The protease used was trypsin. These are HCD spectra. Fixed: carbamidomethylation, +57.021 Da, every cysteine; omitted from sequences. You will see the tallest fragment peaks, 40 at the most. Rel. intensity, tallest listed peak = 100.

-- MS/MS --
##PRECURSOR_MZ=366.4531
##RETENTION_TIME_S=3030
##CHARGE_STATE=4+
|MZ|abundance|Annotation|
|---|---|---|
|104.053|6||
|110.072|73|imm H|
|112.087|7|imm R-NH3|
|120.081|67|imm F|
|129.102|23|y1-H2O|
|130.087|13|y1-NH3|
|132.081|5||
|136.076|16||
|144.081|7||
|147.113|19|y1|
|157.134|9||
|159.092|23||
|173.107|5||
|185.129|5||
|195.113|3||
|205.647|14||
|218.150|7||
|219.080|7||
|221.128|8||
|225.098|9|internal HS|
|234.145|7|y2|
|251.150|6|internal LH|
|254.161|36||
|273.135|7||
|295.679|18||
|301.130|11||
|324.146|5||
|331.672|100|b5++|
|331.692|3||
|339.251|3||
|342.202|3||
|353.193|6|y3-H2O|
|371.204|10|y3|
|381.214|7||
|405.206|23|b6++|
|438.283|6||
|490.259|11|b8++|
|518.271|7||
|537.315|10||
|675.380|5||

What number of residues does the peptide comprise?
12 residues in total.

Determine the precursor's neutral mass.
M = (m/z − 1.00728) × 4 = 1461.783 Da.

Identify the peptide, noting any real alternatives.
1. RRFSDFLGLHSK	99%

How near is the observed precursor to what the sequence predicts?
m/z calculated: 366.4533. Resulting error: -0.5 ppm.

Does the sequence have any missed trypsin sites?
Yes, 2; the enzyme did not cut after R1 and R2.